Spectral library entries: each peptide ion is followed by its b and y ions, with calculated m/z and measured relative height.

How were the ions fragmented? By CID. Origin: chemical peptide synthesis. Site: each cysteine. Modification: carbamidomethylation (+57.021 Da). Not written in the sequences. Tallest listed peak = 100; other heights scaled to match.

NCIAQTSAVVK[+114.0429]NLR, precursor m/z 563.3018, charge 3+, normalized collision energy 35
(175.12, 2) (y_1)
(275.08, 17) (b_2)
(288.20, 2) (y_2)
(322.70, 2) (y_4++)
(372.23, 8) (y_5++)
(388.16, 11) (b_3)
(402.25, 8) (y_3)
(421.76, 8) (y_6++)
(457.28, 4) (y_7++)
(459.20, 3) (b_4)
(500.80, 5) (y_8++)
(551.32, 14) (y_9++)
(587.26, 3) (b_5)
(615.35, 6) (y_10++)
(644.38, 12) (y_4)
(650.87, 68) (y_11++)
(688.31, 1) (b_6)
(700.85, 1) (b_12++)
(707.41, 100) (y_12++)
(743.45, 13) (y_5)
(757.39, 3) (b_13++)
(787.43, 3) (y_13++)
(842.52, 5) (y_6)
(846.38, 3) (b_8)
(913.56, 3) (y_7)
(945.45, 2) (b_9)
(1000.59, 1) (y_8)
(1101.64, 1) (y_9)

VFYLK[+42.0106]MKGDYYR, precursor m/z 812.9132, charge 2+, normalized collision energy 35
(247.14, 6) (b_2)
(338.18, 5) (y_2)
(410.21, 18) (b_3)
(412.72, 1) (b_6++)
(466.72, 2) (y_7++)
(501.25, 78) (y_3)
(523.29, 7) (b_4)
(551.77, 11) (y_8++)
(608.31, 31) (y_9++)
(616.27, 12) (y_4)
(673.29, 91) (y_5)
(689.84, 100) (y_10++)
(693.40, 21) (b_5)
(725.86, 5) (b_11++)
(763.38, 33) (y_11++)
(801.39, 50) (y_6)
(824.44, 14) (b_6)
(932.43, 81) (y_7)
(952.53, 4) (b_7)
(1009.55, 6) (b_8)
(1102.54, 53) (y_8)
(1124.58, 51) (b_9)
(1215.62, 19) (y_9)
(1287.64, 4) (b_10)
(1378.68, 15) (y_10)
(1450.71, 5) (b_11)

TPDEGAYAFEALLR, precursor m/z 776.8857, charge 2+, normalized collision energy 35
(288.20, 4) (y_2)
(314.13, 8) (b_3)
(401.29, 8) (y_3)
(443.18, 13) (b_4)
(472.32, 14) (y_4)
(500.20, 4) (b_5)
(527.29, 2) (y_9++)
(571.24, 13) (b_6)
(601.37, 23) (y_5)
(620.32, 7) (y_11++)
(677.84, 8) (y_12++)
(726.36, 45) (y_13++)
(734.30, 33) (b_7)
(748.44, 68) (y_6)
(805.34, 9) (b_8)
(819.47, 76) (y_7)
(952.40, 7) (b_9)
(982.54, 100) (y_8)
(1053.57, 24) (y_9)
(1081.45, 6) (b_10)
(1110.59, 60) (y_10)
(1152.48, 5) (b_11)
(1239.64, 14) (y_11)
(1265.57, 5) (b_12)
(1354.66, 14) (y_12)
(1378.65, 5) (b_13)

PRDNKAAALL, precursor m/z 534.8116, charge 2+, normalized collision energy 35
(245.19, 6) (y_2)
(254.16, 3) (b_2)
(316.22, 3) (y_3)
(341.69, 4) (b_6++)
(369.19, 6) (b_3)
(377.20, 8) (b_7++)
(412.72, 18) (b_8++)
(458.30, 3) (y_5)
(469.26, 100) (b_9++)
(483.23, 5) (b_4)
(486.29, 3) (y_9++)
(586.39, 1) (y_6)
(611.33, 10) (b_5)
(682.36, 5) (b_6)
(700.44, 4) (y_7)
(753.40, 10) (b_7)
(824.44, 14) (b_8)
(937.52, 5) (b_9)

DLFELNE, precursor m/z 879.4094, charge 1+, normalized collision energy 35
(375.19, 5) (y_3)
(376.19, 9) (b_3)
(504.23, 13) (y_4)
(505.23, 36) (b_4)
(618.31, 100) (b_5)
(651.30, 18) (y_5)
(732.36, 98) (b_6)
(764.38, 15) (y_6)

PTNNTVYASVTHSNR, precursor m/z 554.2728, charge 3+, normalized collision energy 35
(175.12, 2) (y_1)
(199.11, 4) (b_2)
(257.13, 6) (y_4++)
(289.16, 2) (y_2)
(307.65, 10) (y_5++)
(313.15, 3) (b_3)
(357.19, 3) (y_6++)
(376.19, 20) (y_3)
(400.70, 8) (y_7++)
(427.19, 6) (b_4)
(436.22, 10) (y_8++)
(513.25, 32) (y_4)
(517.75, 23) (y_9++)
(528.24, 10) (b_5)
(567.29, 10) (y_10++)
(614.30, 44) (y_5)
(617.81, 22) (y_11++)
(627.31, 16) (b_6)
(643.31, 6) (b_12++)
(674.83, 12) (y_12++)
(686.83, 3) (b_13++)
(713.37, 10) (y_6)
(731.86, 100) (y_13++)
(743.85, 3) (b_14++)
(782.38, 76) (y_14++)
(790.37, 5) (b_7)
(800.40, 15) (y_7)
(861.41, 4) (b_8)
(871.44, 11) (y_8)
(948.44, 4) (b_9)
(1034.50, 13) (y_9)
(1133.57, 2) (y_10)

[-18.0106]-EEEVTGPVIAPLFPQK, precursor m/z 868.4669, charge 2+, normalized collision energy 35
(275.17, 1) (y_2)
(370.12, 5) (b_3)
(372.22, 35) (y_3)
(457.28, 2) (y_8++)
(469.19, 11) (b_4)
(506.81, 1) (y_9++)
(519.29, 14) (y_4)
(555.34, 3) (y_10++)
(570.24, 18) (b_5)
(583.85, 2) (y_11++)
(627.26, 6) (b_6)
(632.38, 7) (y_5)
(634.37, 25) (y_12++)
(683.91, 12) (y_13++)
(724.31, 5) (b_7)
(729.43, 79) (y_6)
(748.43, 28) (y_14++)
(800.47, 100) (y_7)
(812.95, 13) (y_15++)
(823.38, 29) (b_8)
(913.55, 17) (y_8)
(936.47, 74) (b_9)
(1007.50, 63) (b_10)
(1012.62, 2) (y_9)
(1104.56, 12) (b_11)
(1109.67, 22) (y_10)
(1166.69, 32) (y_11)
(1217.64, 11) (b_12)
(1267.74, 16) (y_12)
(1364.71, 35) (b_13)
(1366.81, 1) (y_13)
(1461.76, 5) (b_14)
(1589.82, 5) (b_15)

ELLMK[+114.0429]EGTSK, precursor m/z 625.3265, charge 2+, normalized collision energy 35
(234.14, 7) (y_2)
(243.13, 15) (b_2)
(335.19, 7) (y_3)
(356.22, 17) (b_3)
(392.21, 27) (y_4)
(447.72, 41) (y_7++)
(487.26, 13) (b_4)
(504.26, 100) (y_8++)
(521.26, 52) (y_5)
(560.81, 10) (y_9++)
(729.40, 11) (b_5)
(763.39, 72) (y_6)
(858.44, 8) (b_6)
(894.43, 53) (y_7)
(915.46, 4) (b_7)
(1007.52, 30) (y_8)
(1016.51, 6) (b_8)
(1103.54, 5) (b_9)